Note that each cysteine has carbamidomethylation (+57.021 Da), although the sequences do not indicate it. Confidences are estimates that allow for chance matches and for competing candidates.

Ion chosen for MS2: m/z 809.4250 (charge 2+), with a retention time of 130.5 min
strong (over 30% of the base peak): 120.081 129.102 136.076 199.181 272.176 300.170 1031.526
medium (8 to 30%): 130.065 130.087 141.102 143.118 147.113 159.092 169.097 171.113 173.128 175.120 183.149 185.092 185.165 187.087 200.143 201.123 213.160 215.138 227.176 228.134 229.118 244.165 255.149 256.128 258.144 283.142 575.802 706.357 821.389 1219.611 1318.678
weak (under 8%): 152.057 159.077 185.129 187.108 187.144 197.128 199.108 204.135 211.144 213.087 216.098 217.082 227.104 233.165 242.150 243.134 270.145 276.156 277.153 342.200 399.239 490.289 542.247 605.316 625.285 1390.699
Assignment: WIVSTPIDTDTIEK (very strong, 99%)
Mods: none | Theoretical neutral mass: 1616.8298 Da | Precursor mass error: +3.5 ppm | Explained intensity: 42% | Backbone bonds with an ion: 9 of 13 | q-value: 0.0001 | Organism: Caenorhabditis elegans
Assigned peaks: 129.102 y1-H2O, 130.087 y1-NH3, 147.113 y1, 159.092 immonium W, 258.144 y2-H2O, 272.176 a2, 276.156 y2, 300.170 b2, 399.239 b3, 490.289 y4, 542.247 int(PIDTD), 605.316 y5, 706.357 y6, 821.389 y7, 1031.526 y9, 1219.611 y11, 1318.678 y12

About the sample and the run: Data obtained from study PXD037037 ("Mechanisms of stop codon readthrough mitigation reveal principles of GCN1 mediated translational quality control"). Organisms in this study: Caenorhabditis elegans and Homo sapiens. Peptides were produced with trypsin as the protease. Spectra from Q Exactive HF, fragmentation method HCD.